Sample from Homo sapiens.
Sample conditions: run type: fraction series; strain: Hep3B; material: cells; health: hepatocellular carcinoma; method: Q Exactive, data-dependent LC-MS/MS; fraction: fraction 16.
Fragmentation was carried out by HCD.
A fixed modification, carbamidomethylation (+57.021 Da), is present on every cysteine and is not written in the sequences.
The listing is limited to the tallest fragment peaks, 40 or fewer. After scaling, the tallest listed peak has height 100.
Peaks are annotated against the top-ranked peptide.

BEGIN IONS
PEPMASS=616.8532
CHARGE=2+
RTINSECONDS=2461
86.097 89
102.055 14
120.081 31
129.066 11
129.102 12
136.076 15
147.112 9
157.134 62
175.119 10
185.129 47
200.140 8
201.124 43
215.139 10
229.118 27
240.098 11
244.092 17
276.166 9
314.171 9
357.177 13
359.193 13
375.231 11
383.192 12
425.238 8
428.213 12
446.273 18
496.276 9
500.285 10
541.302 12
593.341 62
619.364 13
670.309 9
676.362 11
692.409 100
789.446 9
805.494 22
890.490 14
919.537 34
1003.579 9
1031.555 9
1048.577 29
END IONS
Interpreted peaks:
m/z 692.409: y6
m/z 86.097: Imm-L/I
m/z 593.341: y5
m/z 157.134: a2
m/z 185.129: b2
m/z 201.124: int(VT)
m/z 919.537: y8
m/z 120.081: Imm-F
m/z 1048.577: y9
m/z 805.494: y7
m/z 446.273: y4
m/z 244.092: int(EN)
m/z 102.055: Imm-E
m/z 357.177: int(LEN)
m/z 541.302: b5
m/z 428.213: b4
m/z 375.231: y3
m/z 175.119: y1
m/z 1031.555: y9-NH3
m/z 276.166: y2
m/z 314.171: b3
Suggested sequence: ALENIVFAVTR
Match confidence: secure, 99%
Mods: none; Calculated monoisotopic mass: 1231.6925 Da; Precursor mass error: -0.5 ppm; Bond coverage: 9 of 10; Organism: Homo sapiens; Measured neutral mass: 1231.692 Da; Order taken from the database: A1-L2
Probable co-eluting peptide: DILTLLNSTNK [z=2] - y1 147.112, b2 229.118, y6 676.362, y7 789.446, y8 890.490, y9 1003.579